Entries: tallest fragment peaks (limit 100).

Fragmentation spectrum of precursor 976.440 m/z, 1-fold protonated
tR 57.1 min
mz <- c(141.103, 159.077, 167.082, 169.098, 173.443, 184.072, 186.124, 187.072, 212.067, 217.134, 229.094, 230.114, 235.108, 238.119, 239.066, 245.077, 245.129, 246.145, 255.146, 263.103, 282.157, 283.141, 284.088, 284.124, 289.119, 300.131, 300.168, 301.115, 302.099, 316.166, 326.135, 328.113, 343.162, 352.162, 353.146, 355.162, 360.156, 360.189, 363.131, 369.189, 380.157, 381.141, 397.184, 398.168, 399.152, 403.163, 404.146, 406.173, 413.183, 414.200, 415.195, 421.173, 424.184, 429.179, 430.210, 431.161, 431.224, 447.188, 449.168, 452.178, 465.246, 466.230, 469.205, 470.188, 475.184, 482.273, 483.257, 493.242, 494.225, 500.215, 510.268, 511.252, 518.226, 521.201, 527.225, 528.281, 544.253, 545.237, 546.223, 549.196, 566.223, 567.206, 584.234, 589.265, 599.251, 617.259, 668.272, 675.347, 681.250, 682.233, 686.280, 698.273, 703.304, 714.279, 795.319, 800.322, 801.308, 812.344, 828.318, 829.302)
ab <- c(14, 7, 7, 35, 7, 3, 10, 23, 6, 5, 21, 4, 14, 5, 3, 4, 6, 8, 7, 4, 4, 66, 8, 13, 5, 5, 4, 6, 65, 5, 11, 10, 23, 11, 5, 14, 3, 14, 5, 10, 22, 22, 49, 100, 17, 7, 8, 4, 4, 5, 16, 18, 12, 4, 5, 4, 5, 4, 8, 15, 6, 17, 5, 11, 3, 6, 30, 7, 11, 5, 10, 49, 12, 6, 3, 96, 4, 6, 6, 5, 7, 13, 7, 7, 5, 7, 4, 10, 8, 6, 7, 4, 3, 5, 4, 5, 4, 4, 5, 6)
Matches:
  GEDFPANNI	99%
PTMs: none | Formula: C42H61N11O16 | Theoretical neutral mass: 975.4298 Da | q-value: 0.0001 | From protein: Translocon-associated protein subunit alpha (SSR1, P43307) | Protein's organism: Homo sapiens | Observed mass: 975.433 Da | Stretches of unproven order: G1-E2, N8-I9
Explained peaks:
| m/z | ion |
|---|---|
| 159.077 | a2 |
| 187.072 | b2 |
| 246.145 | y2 |
| 283.141 | PAN internal |
| 300.131 | ANN internal |
| 302.099 | b3 |
| 316.166 | FPA internal |
| 360.156 | DFP internal |
| 360.189 | y3 |
| 397.184 | PANN internal |
| 414.200 | y4-NH3 |
| 421.173 | a4 |
| 430.210 | FPAN internal |
| 431.161 | b4-H2O |
| 431.224 | y4 |
| 449.168 | b4 |
| 511.252 | y5-NH3 |
| 518.226 | a5 |
| 528.281 | y5 |
| 546.223 | b5 |
| 589.265 | a6 |
| 599.251 | b6-H2O |
| 617.259 | b6 |
| 675.347 | y6 |
| 714.279 | b7-NH3 |
| 828.318 | b8-NH3 |

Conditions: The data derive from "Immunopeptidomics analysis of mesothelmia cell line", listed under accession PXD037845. Sample origin: Homo sapiens. No protease was used to prepare these peptides. MS used: Orbitrap Fusion.